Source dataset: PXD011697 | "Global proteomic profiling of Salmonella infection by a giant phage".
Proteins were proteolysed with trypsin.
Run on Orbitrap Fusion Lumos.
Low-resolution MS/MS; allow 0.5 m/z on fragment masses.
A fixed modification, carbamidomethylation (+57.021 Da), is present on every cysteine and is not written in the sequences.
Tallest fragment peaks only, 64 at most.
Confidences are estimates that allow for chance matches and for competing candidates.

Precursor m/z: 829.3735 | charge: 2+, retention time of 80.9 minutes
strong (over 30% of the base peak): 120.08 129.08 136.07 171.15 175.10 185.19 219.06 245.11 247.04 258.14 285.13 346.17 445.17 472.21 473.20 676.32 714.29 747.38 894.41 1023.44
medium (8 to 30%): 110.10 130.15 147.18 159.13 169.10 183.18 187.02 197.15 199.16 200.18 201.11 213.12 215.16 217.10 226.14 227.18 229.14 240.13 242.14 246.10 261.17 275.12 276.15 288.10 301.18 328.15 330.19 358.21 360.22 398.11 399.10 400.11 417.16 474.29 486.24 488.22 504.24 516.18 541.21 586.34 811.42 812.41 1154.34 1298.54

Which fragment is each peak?
147.18 -> y1 +K, 275.12 -> y3 +GA, 346.17 -> y4 +A, 445.17 -> y5 +V, 516.18 -> y6 +A, 676.32 -> y7 +C, 747.38 -> y8 +A, 894.41 -> y9 +F, 1023.44 -> y10 +E, 1298.54 -> y13 +GSM, 247.04 -> b2 +DM, 360.22 -> b3 +L, 417.16 -> b4 +G, 504.24 -> b5 +S, 129.08 -> y1-H2O, 200.18 -> y2-H2O, 258.14 -> y3-NH3, 328.15 -> y4-H2O, 229.14 -> b2-H2O, 486.24 -> b5-H2O, 219.06 -> a2, 120.08 -> F immonium

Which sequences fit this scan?
DMLGSMEFACAVAGAK, firm, 99%

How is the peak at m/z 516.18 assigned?
The identity of the m/z 516.18 peak is y6: the last 6 residues (AVAGAK), charge 1+.

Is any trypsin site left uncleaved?
No missed cleavages.

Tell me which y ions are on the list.
y1, y3, y4, y5, y6, y7, y8, y9, y10 and y13.

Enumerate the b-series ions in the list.
b2, b3, b4 and b5.